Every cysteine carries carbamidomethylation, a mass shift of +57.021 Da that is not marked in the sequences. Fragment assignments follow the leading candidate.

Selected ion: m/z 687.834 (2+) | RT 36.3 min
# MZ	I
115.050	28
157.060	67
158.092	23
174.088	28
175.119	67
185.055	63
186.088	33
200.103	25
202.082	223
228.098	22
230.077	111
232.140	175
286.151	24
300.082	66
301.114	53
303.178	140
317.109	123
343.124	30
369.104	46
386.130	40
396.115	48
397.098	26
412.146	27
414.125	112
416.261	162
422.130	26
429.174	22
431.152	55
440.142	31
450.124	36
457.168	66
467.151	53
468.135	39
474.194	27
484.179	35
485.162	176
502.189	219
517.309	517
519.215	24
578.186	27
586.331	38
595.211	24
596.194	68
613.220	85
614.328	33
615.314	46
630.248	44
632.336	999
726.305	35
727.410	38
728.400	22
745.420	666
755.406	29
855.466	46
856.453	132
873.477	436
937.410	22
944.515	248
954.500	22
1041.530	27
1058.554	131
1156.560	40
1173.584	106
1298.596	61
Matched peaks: {"175.119": "y1", "232.140": "y2", "303.178": "y3", "416.261": "y4", "517.309": "y5", "632.336": "y6", "745.420": "y7", "873.477": "y8", "944.515": "y9", "1058.554": "y10", "1173.584": "y11", "202.082": "b2", "317.109": "b3", "431.152": "b4", "502.189": "b5", "630.248": "b6", "158.092": "y1-17", "286.151": "y3-17", "614.328": "y6-18", "615.314": "y6-17", "727.410": "y7-18", "855.466": "y8-18", "856.453": "y8-17", "1041.530": "y10-17", "1156.560": "y11-17", "185.055": "b2-17", "300.082": "b3-17", "414.125": "b4-17", "484.179": "b5-18", "485.162": "b5-17", "613.220": "b6-17", "726.305": "b7-17", "174.088": "a2", "474.194": "a5", "186.088": "int(NA)", "200.103": "int(AQ)", "230.077": "int(ND)", "301.114": "int(DNA)", "429.174": "int(DNAQ)"}
Putative peptide: SNDNAQIN[+0.9840]TLAGR
Match confidence: 0.99
Next best: none in contention
Formula: C54H91N19O23 | Monoisotopic mass: 1373.6535 Da | Explained intensity: 86% | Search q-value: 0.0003 | Order not fixed by the main ion series: S1-N2

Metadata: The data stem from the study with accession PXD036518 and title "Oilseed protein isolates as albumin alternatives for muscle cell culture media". The study tests bulk oilseed protein isolates from rapeseed, cottonseed and soybean as cheap replacements for recombinant albumin in serum-free media for bovine muscle stem cells. The isolates were characterized by shotgun proteomics to relate their protein composition to their function in culture. Experimental condition: organism: Brassica napus; material: rapeseed protein isolate; extract: alkaline extraction, acid precipitation, soluble at pH 7.2, ultrafiltration 3 kDa. Digestion: trypsin. Mass spectrometer: Orbitrap Exploris 480. Fragmentation method: HCD.